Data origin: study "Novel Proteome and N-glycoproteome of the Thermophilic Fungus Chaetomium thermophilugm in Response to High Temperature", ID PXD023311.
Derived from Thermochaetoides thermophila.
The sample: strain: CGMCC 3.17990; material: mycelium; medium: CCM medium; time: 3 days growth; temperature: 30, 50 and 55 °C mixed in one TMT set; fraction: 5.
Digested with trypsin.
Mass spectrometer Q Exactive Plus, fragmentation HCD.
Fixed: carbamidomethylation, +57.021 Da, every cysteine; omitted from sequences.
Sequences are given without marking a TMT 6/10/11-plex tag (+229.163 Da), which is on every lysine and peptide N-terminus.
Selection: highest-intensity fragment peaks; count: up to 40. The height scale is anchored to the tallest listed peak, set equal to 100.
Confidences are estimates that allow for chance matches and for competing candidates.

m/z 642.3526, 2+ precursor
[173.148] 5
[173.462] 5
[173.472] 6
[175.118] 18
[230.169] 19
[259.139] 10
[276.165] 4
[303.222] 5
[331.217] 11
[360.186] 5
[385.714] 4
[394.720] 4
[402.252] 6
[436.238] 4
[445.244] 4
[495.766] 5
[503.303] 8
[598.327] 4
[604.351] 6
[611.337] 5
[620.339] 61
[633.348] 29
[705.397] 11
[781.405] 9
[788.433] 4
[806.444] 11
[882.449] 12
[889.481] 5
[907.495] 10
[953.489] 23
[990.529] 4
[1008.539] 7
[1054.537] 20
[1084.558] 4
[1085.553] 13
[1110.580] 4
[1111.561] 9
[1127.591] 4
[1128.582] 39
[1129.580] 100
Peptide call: TATTTTTTTR
Confidence: high, 99%
PTMs: only the fixed ones | Elemental formula: C49[13C]4H95N14[15N]O21 | Theoretical neutral mass: 1282.6931 Da | Error: -1.9 ppm | Explained intensity: 42% | Backbone bonds with an ion: 9 of 9 | Protein's organism: Chaetomium thermophilum | Neutral mass: 1282.691 Da | Residues whose order the peaks leave open: none
Labelled peaks:
- 175.118: y1
- 230.169: whole tag
- 259.139: y2-NH3
- 276.165: y2
- 303.222: a1
- 331.217: b1
- 360.186: y3-NH3
- 402.252: b2
- 503.303: b3
- 604.351: b4
- 633.348: p-H2O(2+)
- 705.397: b5
- 781.405: y7
- 788.433: b6-H2O
- 806.444: b6
- 882.449: y8
- 889.481: b7-H2O
- 907.495: b7
- 953.489: y9
- 990.529: b8-H2O
- 1008.539: b8